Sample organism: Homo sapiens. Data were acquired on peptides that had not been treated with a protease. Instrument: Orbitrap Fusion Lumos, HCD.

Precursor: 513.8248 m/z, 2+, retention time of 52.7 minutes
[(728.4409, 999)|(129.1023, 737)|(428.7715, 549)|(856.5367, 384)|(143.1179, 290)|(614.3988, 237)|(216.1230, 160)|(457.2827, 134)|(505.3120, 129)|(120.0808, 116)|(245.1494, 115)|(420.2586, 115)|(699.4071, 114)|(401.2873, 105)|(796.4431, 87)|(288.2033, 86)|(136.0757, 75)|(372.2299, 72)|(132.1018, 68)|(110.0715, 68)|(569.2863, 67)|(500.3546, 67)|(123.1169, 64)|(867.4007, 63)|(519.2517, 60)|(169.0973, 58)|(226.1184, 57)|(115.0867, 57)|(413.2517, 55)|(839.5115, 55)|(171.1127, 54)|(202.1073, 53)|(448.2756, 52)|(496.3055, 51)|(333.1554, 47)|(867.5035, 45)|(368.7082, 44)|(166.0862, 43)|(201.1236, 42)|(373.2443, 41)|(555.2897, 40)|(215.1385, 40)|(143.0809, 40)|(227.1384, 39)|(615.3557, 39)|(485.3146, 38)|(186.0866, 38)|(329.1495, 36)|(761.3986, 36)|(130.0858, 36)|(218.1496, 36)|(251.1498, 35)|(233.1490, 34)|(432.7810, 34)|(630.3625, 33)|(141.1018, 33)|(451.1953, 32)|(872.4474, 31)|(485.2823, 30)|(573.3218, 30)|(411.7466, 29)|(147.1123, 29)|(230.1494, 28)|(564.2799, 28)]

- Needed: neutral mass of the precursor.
  M = (m/z − 1.00728) × 2 = 1025.635 Da.

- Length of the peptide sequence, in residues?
  9 amino acid residues.

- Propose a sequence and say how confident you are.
  GIKNNVIRL [confident]

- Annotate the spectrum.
  - y1, 132.1018
- a2, 143.1179
- b2, 171.1127
- y2, 288.2033
- y3, 401.2873
- b4, 413.2517
- y7-17(2+), 420.2586
- y7(2+), 428.7715
- b8(2+), 448.2756
- y8(2+), 485.3146
- y4, 500.3546
- p-17(2+), 505.3120
- y5, 614.3988
- y6, 728.4409
- y7-17, 839.5115
- y7, 856.5367

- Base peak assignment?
  Peak at m/z 728.4409, assigned y6: the last 6 residues (NNVIRL), charge 1+.

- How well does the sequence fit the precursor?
  +0.5 ppm, based on a calculated m/z of 513.8246.